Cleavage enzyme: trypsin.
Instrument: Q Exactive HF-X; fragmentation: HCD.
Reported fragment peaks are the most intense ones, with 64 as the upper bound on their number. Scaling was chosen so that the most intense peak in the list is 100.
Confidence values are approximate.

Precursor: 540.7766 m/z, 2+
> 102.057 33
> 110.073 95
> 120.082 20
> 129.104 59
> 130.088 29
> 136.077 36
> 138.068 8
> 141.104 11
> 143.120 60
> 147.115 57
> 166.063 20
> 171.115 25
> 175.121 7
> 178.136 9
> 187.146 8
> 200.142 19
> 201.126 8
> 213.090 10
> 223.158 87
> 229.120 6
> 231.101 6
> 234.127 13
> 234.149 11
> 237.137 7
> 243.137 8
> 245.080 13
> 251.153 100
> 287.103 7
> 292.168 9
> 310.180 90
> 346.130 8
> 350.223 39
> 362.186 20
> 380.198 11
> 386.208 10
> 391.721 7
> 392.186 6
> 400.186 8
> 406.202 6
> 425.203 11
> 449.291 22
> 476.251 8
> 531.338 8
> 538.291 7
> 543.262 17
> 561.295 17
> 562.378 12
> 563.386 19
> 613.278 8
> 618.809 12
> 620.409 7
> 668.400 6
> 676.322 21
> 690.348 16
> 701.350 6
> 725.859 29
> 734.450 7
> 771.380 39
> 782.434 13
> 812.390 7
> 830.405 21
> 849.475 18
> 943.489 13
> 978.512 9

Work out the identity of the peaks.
{"Imm-E": 102.057, "Imm-H": 110.073, "y1-H2O": 129.104, "y1-NH3": 130.088, "Imm-Y": 136.077, "y1": 147.115, "internal ID-CO": 201.126, "a2": 223.158, "internal ID": 229.120, "internal IE": 243.137, "b2": 251.153, "y2-H2O": 292.168, "y2": 310.180, "b3-H2O": 362.186, "b3": 380.198, "internal YID": 392.186, "internal IEY": 406.202, "y3": 425.203, "y4": 538.291, "b4": 543.262, "b6": 771.380, "y6-H2O": 812.390, "y6": 830.405, "y7": 943.489}

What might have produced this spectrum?
1. HIEYIDYK 99%

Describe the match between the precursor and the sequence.
Calculation gives m/z 540.7717, hence an error of +9.1 ppm.

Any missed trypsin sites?
Missed cleavages: none.

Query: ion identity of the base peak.
Ion b2 is the peak at m/z 251.153: the first 2 residues (HI), charge 1+.

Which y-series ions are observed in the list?
y1, y2, y3, y4, y6 and y7.